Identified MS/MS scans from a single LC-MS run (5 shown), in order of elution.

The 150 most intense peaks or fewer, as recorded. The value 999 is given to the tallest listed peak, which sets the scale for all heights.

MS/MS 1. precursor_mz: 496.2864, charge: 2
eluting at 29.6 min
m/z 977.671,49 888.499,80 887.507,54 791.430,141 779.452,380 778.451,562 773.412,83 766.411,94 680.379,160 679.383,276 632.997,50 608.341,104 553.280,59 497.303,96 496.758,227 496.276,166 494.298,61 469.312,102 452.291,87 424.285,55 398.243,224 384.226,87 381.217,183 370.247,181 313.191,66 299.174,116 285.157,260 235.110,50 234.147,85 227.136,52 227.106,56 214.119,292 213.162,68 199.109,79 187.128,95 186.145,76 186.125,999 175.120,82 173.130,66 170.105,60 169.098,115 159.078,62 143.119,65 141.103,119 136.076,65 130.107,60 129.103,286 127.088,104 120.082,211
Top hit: NVVANLFSK - very high
Mods: none; Precursor error: +8.5 ppm; Explained intensity: 61%; Neutral mass: 990.558 Da; Order taken from the database: N1-V2, S8-K9
Peak labels: a2 at 186.125, y7 at 778.451, y7 isotope at 779.452, b2 at 214.119, y1-H2O at 129.103, y6 at 679.383, int. VAN at 285.157, int. VANL at 398.243, imm F at 120.082, y3 at 381.217, int. ANL at 299.174, y5 at 608.341, a2 isotope at 187.128, b4 at 384.226, y2 at 234.147, b3 at 313.191, y4 at 494.298, y1-H2O isotope at 130.107, int. FS at 235.110

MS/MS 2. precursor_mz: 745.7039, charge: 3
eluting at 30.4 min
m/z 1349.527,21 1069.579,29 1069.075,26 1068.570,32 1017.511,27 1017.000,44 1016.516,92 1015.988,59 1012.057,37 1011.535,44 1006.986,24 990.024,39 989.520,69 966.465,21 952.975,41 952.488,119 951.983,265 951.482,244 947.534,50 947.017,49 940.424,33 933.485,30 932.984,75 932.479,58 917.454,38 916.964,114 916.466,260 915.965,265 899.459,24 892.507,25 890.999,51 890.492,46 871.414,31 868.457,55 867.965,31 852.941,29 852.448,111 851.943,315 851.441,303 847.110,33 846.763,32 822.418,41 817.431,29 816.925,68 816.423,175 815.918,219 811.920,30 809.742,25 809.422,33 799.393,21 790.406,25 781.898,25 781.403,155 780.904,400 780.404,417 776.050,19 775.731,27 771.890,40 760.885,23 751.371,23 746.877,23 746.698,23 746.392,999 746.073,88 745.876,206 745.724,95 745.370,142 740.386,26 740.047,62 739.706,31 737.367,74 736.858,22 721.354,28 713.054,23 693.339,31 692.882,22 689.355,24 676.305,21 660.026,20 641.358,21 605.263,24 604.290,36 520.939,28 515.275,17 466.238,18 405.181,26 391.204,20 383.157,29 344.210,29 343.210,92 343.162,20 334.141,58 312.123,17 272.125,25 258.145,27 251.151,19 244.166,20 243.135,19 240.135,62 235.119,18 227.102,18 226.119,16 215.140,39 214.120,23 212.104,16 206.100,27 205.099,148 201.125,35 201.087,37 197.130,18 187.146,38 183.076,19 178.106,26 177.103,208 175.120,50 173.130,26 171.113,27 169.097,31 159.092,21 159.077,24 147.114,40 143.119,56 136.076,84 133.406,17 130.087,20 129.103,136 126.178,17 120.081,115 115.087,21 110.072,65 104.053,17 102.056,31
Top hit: GFEAEAAPQGALRDVQEAYGR - high
Mods: none; Precursor error: +8.2 ppm; Explained intensity: 52%; Neutral mass: 2234.090 Da; Order taken from the database: G1-F2, P8-D14, V15-E17, A18-G20
Peak labels: y14²⁺ at 780.404, y14²⁺ isotope at 780.904, y16²⁺ isotope at 851.943, y16²⁺ at 851.441, y18²⁺ isotope at 951.983, y17²⁺ at 915.965, y17²⁺ isotope at 916.466, y18²⁺ at 951.482, y15²⁺ at 815.918, a2 at 177.103, y15²⁺ isotope at 816.423, y14²⁺ 2nd isotope at 781.403, b2 at 205.099, y18²⁺ 2nd isotope at 952.488, imm F at 120.081, y17²⁺ 2nd isotope at 916.964, y16²⁺ 2nd isotope at 852.448, imm Y at 136.076, y15²⁺ 2nd isotope at 816.925, parent-H2O³⁺ isotope at 740.047, int. AAP at 240.135, b3 at 334.141, y1 at 175.120, y7 at 822.418, y14-NH3²⁺ at 771.890, int. EA at 201.087, b10-H2O at 940.424, int. AP at 169.097, imm E at 102.056, parent-H2O³⁺ at 739.706, y15²⁺ 3rd isotope at 817.431, b2 isotope at 206.100, parent-H2O³⁺ 2nd isotope at 740.386, b4 at 405.181, a2 isotope at 178.106, int. AEA at 272.125, y14²⁺ 3rd isotope at 781.898, b6 at 605.263, y19-H2O²⁺ at 1006.986, b7 at 676.305, int. DVQ at 343.162, int. EA-H2O at 183.076, y4 at 466.238, int. PQ at 226.119

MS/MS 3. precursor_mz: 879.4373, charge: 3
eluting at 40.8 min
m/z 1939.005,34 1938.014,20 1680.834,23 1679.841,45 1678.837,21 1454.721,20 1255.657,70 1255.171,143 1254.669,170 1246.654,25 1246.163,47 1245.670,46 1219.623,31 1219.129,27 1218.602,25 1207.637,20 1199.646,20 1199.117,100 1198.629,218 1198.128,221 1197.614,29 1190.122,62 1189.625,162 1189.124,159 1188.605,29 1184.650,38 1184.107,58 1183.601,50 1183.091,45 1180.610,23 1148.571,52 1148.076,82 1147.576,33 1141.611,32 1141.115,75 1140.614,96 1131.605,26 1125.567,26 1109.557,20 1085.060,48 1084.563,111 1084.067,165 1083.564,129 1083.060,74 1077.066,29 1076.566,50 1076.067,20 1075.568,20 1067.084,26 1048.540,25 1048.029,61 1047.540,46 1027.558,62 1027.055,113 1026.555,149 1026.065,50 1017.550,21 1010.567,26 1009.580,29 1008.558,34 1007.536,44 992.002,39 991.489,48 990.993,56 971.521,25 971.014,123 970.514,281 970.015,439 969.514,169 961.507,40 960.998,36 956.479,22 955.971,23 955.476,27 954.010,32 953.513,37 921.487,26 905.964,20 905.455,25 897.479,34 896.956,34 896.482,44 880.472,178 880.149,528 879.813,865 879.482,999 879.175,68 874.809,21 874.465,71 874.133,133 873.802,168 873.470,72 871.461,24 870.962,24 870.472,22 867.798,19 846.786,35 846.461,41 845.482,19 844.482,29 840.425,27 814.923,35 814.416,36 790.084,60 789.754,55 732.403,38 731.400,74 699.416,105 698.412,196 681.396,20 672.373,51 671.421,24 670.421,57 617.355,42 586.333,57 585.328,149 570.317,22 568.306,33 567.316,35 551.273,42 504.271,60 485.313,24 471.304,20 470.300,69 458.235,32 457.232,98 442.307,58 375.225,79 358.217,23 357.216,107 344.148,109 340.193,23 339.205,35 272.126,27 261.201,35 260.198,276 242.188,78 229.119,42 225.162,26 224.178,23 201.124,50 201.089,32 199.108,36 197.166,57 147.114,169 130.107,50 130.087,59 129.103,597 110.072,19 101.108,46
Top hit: EAAAEALATLWREDNWHPDLTAR - high
Mods: none; Precursor error: +4.6 ppm; Explained intensity: 10%; Neutral mass: 2635.290 Da; Order taken from the database: E1-A2, T9-D14, N15-H17, P18-R23
Peak labels: y18²⁺ 2nd isotope at 1084.067, y18²⁺ isotope at 1083.564, y18²⁺ 3rd isotope at 1084.563, y19²⁺ isotope at 1148.076, y18²⁺ at 1083.060, y20²⁺ 2nd isotope at 1184.107, y16²⁺ at 990.993, y19²⁺ 2nd isotope at 1148.571, y6 at 672.373, y20²⁺ isotope at 1183.601, y16²⁺ isotope at 991.489, y17²⁺ at 1047.540, y20²⁺ at 1183.091, y19²⁺ at 1147.576, b2 at 201.089, y15²⁺ at 955.476, b3 at 272.126, y21²⁺ at 1218.602, y15²⁺ isotope at 955.971, y15²⁺ 2nd isotope at 956.479, y9 at 1109.557, imm H at 110.072

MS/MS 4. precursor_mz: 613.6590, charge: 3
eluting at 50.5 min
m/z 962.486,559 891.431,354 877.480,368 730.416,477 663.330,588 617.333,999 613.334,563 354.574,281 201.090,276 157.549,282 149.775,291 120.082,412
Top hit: RFPFDLDAFLALEER - high
Mods: none; Precursor error: +10.3 ppm; Explained intensity: 69%; Neutral mass: 1837.955 Da; Order taken from the database: R1-D5, L6-D7, A11-R15
Peak labels: y5 at 617.333, b5 at 663.330, b8 at 962.486, y6 at 730.416, imm F at 120.082, y7 at 877.480, b7 at 891.431

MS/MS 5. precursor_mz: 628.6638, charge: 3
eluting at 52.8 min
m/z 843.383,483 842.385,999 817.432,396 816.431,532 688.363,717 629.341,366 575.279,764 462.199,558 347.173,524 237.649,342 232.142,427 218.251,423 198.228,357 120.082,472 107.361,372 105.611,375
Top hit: AHSDVFNALLQILDDGR - high
Mods: none; Precursor error: +8.4 ppm; Explained intensity: 72%; Neutral mass: 1882.970 Da; Order taken from the database: A1-A8, G16-R17
Peak labels: b8 at 842.385, y5 at 575.279, y6 at 688.363, y4 at 462.199, y7 at 816.431, y3 at 347.173, b8 isotope at 843.383, imm F at 120.082, y2 at 232.142, y7 isotope at 817.432

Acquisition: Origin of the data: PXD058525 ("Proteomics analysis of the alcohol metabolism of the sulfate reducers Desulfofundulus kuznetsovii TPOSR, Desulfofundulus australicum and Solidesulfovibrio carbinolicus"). Experimental condition: material: cells; genotype: wild type; treatment: electron donor: methanol; dose: 20 mM; medium: sulfate basal medium with cobalt and vitamin B12; time: mid-exponential phase. The peptides come from proteins digested with trypsin. Instrument: Orbitrap Exploris 480, HCD.